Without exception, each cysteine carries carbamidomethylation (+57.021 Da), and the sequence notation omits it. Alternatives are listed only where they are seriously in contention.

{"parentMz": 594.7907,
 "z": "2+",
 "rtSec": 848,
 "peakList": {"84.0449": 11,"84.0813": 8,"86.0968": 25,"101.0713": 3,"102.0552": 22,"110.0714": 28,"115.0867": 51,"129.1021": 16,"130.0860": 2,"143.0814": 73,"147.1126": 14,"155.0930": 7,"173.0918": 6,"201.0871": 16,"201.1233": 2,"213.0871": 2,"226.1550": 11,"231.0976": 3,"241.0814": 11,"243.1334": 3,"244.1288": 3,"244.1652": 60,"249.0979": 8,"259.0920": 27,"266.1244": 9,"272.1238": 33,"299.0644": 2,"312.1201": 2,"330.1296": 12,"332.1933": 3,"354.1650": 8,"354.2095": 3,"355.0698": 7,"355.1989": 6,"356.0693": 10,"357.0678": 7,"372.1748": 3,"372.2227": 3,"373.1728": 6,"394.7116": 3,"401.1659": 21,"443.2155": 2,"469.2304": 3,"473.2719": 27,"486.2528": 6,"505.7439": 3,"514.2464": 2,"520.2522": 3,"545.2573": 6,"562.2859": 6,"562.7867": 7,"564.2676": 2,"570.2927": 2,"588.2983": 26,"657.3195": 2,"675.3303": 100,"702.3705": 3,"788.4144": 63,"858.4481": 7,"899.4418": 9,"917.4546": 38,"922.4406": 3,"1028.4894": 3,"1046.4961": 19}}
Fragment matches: imm. E-H2O at 84.04, imm. K-NH3 at 84.08, imm. L/I at 86.10, imm. Q at 101.07, imm. E at 102.06, a2+ at 115.09, y1-H2O+ at 129.10, y1-NH3+ at 130.09, b2+ at 143.08, y1+ at 147.11, internal AE-CO at 173.09, internal AE at 201.09, internal LS at 201.12, y2-H2O+ at 226.16, internal EE-CO at 231.10, internal EE-H2O at 241.08, internal EL at 243.13, a3+ at 244.13, y2+ at 244.17, internal EE at 259.09, b3+ at 272.12, internal AEE-H2O at 312.12, internal AEE at 330.13, internal EEL-H2O at 354.17, y3-NH3+ at 355.20, internal EEL at 372.17, y3+ at 372.22, a4+ at 373.17, y7++ at 394.71, b4+ at 401.17, internal AEEL at 443.22, y4+ at 473.27, a5+ at 486.25, b5+ at 514.25, y5-H2O+ at 570.29, y5+ at 588.30, y6-H2O+ at 657.32, y6+ at 675.33, y7+ at 788.41, y8-H2O+ at 899.44, y8+ at 917.45, y9-H2O+ at 1028.49, y9+ at 1046.50
Candidates:
#1 AAEELSDTQPK, probability 99%
Modified residues: none; Chemical formula: C49H81N13O21; Calculated mass: 1187.5670 Da; Share of listed intensity explained: 86%; Bond coverage: 9 of 10; Source protein: Glycogen [starch] synthase (NEZAVI_LOCUS6788, A0A9P0H7F2); Position in protein: 173-183; Taxon: Nezara viridula; Order not fixed by the main ion series: none

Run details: The sample comes from Nezara viridula. The proteins underwent trypsin digestion. Instrument = Q Exactive Plus.